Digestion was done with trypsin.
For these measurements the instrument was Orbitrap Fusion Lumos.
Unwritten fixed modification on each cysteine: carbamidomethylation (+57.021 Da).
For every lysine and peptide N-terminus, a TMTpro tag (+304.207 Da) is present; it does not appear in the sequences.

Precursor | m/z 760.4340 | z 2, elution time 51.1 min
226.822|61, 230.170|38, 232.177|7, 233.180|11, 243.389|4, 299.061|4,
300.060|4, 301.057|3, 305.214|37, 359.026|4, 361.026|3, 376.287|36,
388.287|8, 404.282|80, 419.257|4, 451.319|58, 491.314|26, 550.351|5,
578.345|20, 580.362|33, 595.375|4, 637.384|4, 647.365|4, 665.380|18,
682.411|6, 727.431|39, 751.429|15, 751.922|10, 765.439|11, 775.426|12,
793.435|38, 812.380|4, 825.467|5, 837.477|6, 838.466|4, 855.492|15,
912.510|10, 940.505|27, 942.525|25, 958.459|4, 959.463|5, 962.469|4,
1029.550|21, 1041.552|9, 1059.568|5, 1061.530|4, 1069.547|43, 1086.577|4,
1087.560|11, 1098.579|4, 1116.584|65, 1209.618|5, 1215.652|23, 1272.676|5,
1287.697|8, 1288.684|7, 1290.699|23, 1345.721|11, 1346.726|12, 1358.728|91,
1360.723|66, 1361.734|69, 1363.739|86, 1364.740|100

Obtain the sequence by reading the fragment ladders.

Precursor m/z 760.4340, charge 2+, neutral mass 1518.853 Da.

y series, read from the C-terminus, beginning at water plus a proton (19.018):
y1 451.319: +432.301 = K(+304.21)
y2 580.362: +129.043 = E
y3 727.431: +147.069 = F
y4 855.492: +128.061 = Q
y5 942.525: +87.033 = S
y6 1029.550: +87.025 = S
y7 1116.584: +87.034 = S
Delta mass, final y ion to intact peptide (MH+): 403.28 = V with the terminal +304.21

Take a proton (1.007) as the start and read the b series from the N-terminus:
b1 404.282: +403.275 = V with the terminal +304.21
b2 491.314: +87.032 = S
b3 578.345: +87.031 = S
b4 665.380: +87.035 = S
b5 793.435: +128.055 = Q
b6 940.505: +147.070 = F
b7 1069.547: +129.042 = E
Step from the final b ion to the whole peptide (MH+ - H2O): 432.30 = K(+304.21)

The peptide in the match is VSSSQFEK, at 1518.854 Da by calculation.

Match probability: 0.99
Ion assignments: [(451.319, "y1"), (580.362, "y2"), (727.431, "y3"), (855.492, "y4"), (942.525, "y5"), (1029.550, "y6"), (1116.584, "y7"), (404.282, "b1"), (491.314, "b2"), (578.345, "b3"), (665.380, "b4"), (793.435, "b5"), (940.505, "b6"), (1069.547, "b7"), (837.477, "y4-H2O"), (838.466, "y4-NH3"), (1098.579, "y7-H2O"), (647.365, "b4-H2O"), (775.426, "b5-H2O"), (376.287, "a1"), (550.351, "a3"), (637.384, "a4"), (765.439, "a5"), (912.510, "a6"), (1041.552, "a7"), (751.429, "precursor-H2O(2+)"), (751.922, "precursor-NH3(2+)"), (305.214, "cleaved tag")]